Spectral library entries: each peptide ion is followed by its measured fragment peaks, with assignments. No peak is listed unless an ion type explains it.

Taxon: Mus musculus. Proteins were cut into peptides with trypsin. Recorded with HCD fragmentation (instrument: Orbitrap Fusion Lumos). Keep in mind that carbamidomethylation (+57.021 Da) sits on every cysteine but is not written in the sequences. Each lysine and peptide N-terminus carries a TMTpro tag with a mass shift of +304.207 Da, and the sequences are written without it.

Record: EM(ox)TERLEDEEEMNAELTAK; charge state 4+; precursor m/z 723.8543
102.055, 11 [immonium E];
104.053, 13 [immonium M];
145.097, 5 [internal-TA-CO];
158.093, 4 [internal-NA-CO];
173.092, 4 [internal-TA];
186.088, 5 [internal-NA];
187.144, 3 [internal-LT-CO];
197.129, 5 [internal-LT-H2O];
201.087, 6 [internal-AE];
215.139, 8 [internal-LT];
246.091, 8 [internal-MN];
305.215, 6 [cleaved tag];
315.130, 3 [internal-NAE];
406.263, 4 [a1];
434.258, 5 [b1];
451.321, 75 [y1];
522.358, 67 [y2];
605.311, 6 [b7^2+];
605.394, 3 [y3-H2O];
623.406, 67 [y3];
662.824, 20 [b8^2+];
718.479, 5 [y4-H2O];
727.346, 23 [b9^2+];
736.490, 18 [y4];
791.867, 40 [b10^2+];
847.383, 9 [b11-H2O^2+];
847.523, 3 [y5-H2O];
856.388, 100 [b11^2+];
865.533, 5 [y5];
912.904, 4 [b12-H2O^2+];
921.909, 33 [b12^2+];
970.423, 4 [b13-NH3^2+];
978.930, 33 [b13^2+];
1014.449, 12 [b14^2+];
1070.454, 3 [b15-NH3^2+];
1078.970, 15 [b15^2+]
Estimated confidence: 0.90

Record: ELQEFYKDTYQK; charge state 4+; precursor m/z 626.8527
120.081, 25 [immonium F];
136.076, 16 [immonium Y];
305.215, 10 [cleaved tag];
434.258, 14 [b1];
451.320, 100 [y1];
547.342, 13 [b2];
562.352, 6 [y2-NH3];
579.380, 14 [y2];
675.401, 9 [b3];
695.913, 3 [y6^2+];
742.442, 7 [y3];
773.944, 3 [b7^2+];
777.446, 3 [y7^2+];
804.444, 20 [b4];
831.455, 3 [b8^2+];
872.975, 4 [b9-H2O^2+];
951.513, 5 [b5]
Estimated confidence: 0.99

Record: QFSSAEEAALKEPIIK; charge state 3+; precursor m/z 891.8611
101.071, 4 [immonium Q];
211.144, 6 [internal-PI];
305.214, 36 [cleaved tag];
433.274, 54 [b1];
451.320, 86 [y1];
562.350, 9 [internal-KE];
564.404, 37 [y2];
580.344, 15 [b2];
667.377, 8 [b3];
668.448, 11 [y6^2+];
754.407, 16 [b4];
774.542, 100 [y4];
825.444, 22 [b5];
885.573, 22 [y5-H2O];
886.000, 25 [b11^2+];
903.585, 21 [y5];
950.521, 40 [b12^2+];
954.482, 14 [b6];
999.045, 11 [b13^2+];
1083.528, 28 [b7];
1154.570, 21 [b8];
1225.599, 20 [b9];
1335.881, 12 [y6];
1338.685, 15 [b10]
Estimated confidence: 0.99